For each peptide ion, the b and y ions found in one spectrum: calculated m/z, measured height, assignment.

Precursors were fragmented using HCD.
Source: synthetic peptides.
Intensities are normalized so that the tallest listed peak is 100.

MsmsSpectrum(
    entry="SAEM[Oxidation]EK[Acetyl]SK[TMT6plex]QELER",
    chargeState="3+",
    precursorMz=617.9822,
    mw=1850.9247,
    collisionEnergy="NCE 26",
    mz=np.array([159.076,175.119,288.119,304.162,417.246,435.154,516.306,546.288,559.822,644.875,674.347,709.396,782.914,839.414,847.435]),
    intensity=np.array([43,29,26,19,21,12,22,21,100,56,30,63,52,15,47]),
    ion=["b2","y1","b3","y2","y3","b4","y6^2","y4","y7^2","y8^2","y5","y9^2","y10^2","b12^2","y11^2"]
)

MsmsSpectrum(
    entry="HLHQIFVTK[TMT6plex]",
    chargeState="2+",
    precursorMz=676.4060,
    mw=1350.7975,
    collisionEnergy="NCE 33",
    mz=np.array([251.150,376.276,388.209,477.323,516.268,551.335,576.392,629.352,723.460,776.420,836.544,875.489,964.603,1101.662]),
    intensity=np.array([44,21,9,40,22,100,25,19,73,10,68,9,38,28]),
    ion=["b2","y1","b3","y2","b4","y7^2","y3","b5","y4","b6","y5","b7","y6","y7"]
)

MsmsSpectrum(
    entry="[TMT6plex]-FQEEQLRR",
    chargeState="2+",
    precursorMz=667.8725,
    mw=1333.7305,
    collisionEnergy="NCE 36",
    mz=np.array([175.119,331.220,377.239,505.297,572.363,580.817,634.340,701.405,763.382,830.448,891.441,958.506,1004.525,1160.626]),
    intensity=np.array([100,2,12,8,4,20,17,7,19,2,22,3,18,43]),
    ion=["y1","y2","b1","b2","y4","b7^2","b3","y5","b4","y6","b5","y7","b6","b7"]
)

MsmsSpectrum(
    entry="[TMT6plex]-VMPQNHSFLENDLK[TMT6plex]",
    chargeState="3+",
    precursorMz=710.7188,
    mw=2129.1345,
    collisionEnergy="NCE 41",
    mz=np.array([329.239,376.276,460.279,468.750,489.360,512.266,557.332,585.800,604.387,685.390,718.430,799.433,847.472,936.492,960.556,1107.625,1194.657]),
    intensity=np.array([56,46,100,20,61,20,6,2,13,46,18,70,16,2,9,5,4]),
    ion=["b1","y1","b2","b6^2","y2","b7^2","b3","b8^2","y3","b4","y4","b5","y5","b6","y6","y7","y8"]
)

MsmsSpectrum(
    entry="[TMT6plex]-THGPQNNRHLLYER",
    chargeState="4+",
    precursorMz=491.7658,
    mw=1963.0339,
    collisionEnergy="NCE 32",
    mz=np.array([175.119,234.642,263.153,304.162,311.679,331.218,375.708,378.870,415.730,424.557,432.730,448.237,462.251,467.225,468.277,480.588,489.751,493.780,499.595,525.298,545.282,550.802,554.300,567.802,580.309,597.315,607.823,636.331,671.852,692.873,693.393,720.379,748.889,750.410,830.452]),
    intensity=np.array([43,62,32,4,4,22,9,15,8,17,5,5,24,33,65,54,5,6,100,48,8,11,4,22,48,8,53,38,50,5,23,62,40,4,14]),
    ion=["y1","b2^2","b3^2","y2","b4^2","b1","b5^2","b8^3","y6^2","b9^3","b6^2","y10^3","b10^3","y3","b2","y11^3","b7^2","y7^2","y12^3","b3","y13^3","y8^2","b12^3","b8^2","y4","b13^3","y9^2","b9^2","y10^2","b10^2","y5","y11^2","y12^2","b5","y6"]
)

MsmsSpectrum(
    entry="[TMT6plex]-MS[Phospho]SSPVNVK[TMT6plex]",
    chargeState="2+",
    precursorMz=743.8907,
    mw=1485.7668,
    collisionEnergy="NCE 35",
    mz=np.array([361.211,376.276,475.344,528.209,589.387,688.456,702.273,785.508,872.540,898.394,959.572]),
    intensity=np.array([55,100,39,8,60,6,7,85,25,6,35]),
    ion=["b1","y1","y2","b2","y3","y4","b4","y5","y6","b6","y7"]
)

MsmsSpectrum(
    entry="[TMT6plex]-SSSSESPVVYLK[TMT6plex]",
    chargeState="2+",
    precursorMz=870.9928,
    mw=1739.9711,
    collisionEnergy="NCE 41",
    mz=np.array([317.202,376.276,404.234,489.360,491.266,578.298,652.423,707.341,751.492,794.373,850.560,891.426,947.613,990.494,1034.645,1089.562,1163.687,1250.719,1252.626,1337.751,1365.710]),
    intensity=np.array([35,82,31,51,32,37,61,87,27,100,4,16,20,62,6,29,2,1,9,1,3]),
    ion=["b1","y1","b2","y2","b3","b4","y3","b5","y4","b6","y5","b7","y6","b8","y7","b9","y8","y9","b10","y10","b11"]
)

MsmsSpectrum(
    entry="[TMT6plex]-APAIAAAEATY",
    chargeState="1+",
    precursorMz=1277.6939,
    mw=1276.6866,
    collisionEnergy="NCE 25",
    mz=np.array([283.129,301.207,398.260,469.297,554.246,582.381,625.283,653.418,696.320,724.456,795.493,809.404,924.535,977.494,995.572,1096.620]),
    intensity=np.array([1,79,6,40,3,100,1,93,2,89,77,1,97,31,85,64]),
    ion=["y2","b1","b2","b3","y5","b4","y6","b5","y7","b6","b7","y8","b8","y10","b9","b10"]
)

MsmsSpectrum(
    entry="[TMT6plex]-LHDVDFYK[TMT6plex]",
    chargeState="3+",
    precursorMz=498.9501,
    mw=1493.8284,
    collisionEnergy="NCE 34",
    mz=np.array([240.660,270.173,298.174,343.254,347.708,376.276,405.221,478.756,480.313,539.339,595.340,686.407,694.409,801.434,809.435,900.503,956.504]),
    intensity=np.array([33,2,100,11,13,54,92,3,13,59,31,25,3,26,17,3,2]),
    ion=["b2^2","y2^2","b3^2","b1","b4^2","y1","b5^2","b6^2","b2","y2","b3","y3","b4","y4","b5","y5","b6"]
)

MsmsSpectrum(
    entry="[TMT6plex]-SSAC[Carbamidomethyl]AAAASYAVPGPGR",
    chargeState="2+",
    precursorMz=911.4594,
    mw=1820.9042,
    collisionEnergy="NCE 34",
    mz=np.array([175.119,317.202,329.193,386.215,404.234,475.271,483.267,582.336,635.302,653.373,706.339,777.376,816.436,848.413,903.468,919.451,974.505,1006.482,1045.542,1116.580,1169.546,1187.617,1240.583,1339.651,1347.647,1418.685,1493.726,1505.717,1647.800]),
    intensity=np.array([10,25,7,7,21,25,100,11,25,9,26,29,8,26,19,23,16,13,17,16,7,14,25,29,11,6,1,9,2]),
    ion=["y1","b1","y3","y4","b2","b3","y5","y6","b4","y7","b5","b6","y8","b7","y9","b8","y10","b9","y11","y12","b10","y13","b11","b12","y14","y15","b14","y16","b16"]
)

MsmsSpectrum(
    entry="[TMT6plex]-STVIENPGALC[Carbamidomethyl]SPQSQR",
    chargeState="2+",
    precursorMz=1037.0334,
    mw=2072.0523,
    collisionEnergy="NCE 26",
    mz=np.array([175.119,317.202,418.250,517.318,615.321,630.402,702.353,759.445,862.384,873.488,975.468,1027.562,1046.505,1098.599,1103.526,1200.579,1211.683,1314.622,1371.714,1443.665,1458.746,1556.749,1655.817,1756.865]),
    intensity=np.array([13,17,39,65,17,48,13,65,13,65,17,9,9,13,13,100,9,52,9,43,9,30,9,9]),
    ion=["y1","b1","b2","b3","y5","b4","y6","b5","y7","b6","y8","b8","y9","b9","y10","y11","b10","y12","b11","y13","b12","y14","y15","y16"]
)

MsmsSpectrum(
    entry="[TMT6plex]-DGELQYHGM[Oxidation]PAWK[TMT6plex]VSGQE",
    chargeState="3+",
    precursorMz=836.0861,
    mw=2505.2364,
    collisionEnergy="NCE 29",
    mz=np.array([345.197,531.261,536.767,565.277,615.838,638.795,644.345,722.840,772.404,786.396,876.499,935.467,1062.578,1072.526,1129.548,1133.615,1230.668,1276.583,1434.725]),
    intensity=np.array([12,18,45,100,15,70,18,9,64,9,18,52,15,6,3,6,48,3,6]),
    ion=["b1","b3","b7^2","b8^2","y9^2","b9^2","b4","b11^2","b5","y12^2","y6","b6","y7","b7","b8","y8","y9","b9","y11"]
)

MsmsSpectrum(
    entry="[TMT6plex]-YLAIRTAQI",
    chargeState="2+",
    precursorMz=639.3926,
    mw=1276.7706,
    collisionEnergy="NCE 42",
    mz=np.array([132.102,260.160,331.198,393.234,423.774,432.245,443.279,474.297,506.318,509.816,573.845,577.355,588.346,690.439,701.430,772.468,885.552]),
    intensity=np.array([7,8,1,62,20,1,2,7,45,7,10,100,11,32,5,24,18]),
    ion=["y1","y2","y3","b1","b5^2","y4","y8^2","b6^2","b2","b7^2","b8^2","b3","y5","b4","y6","y7","y8"]
)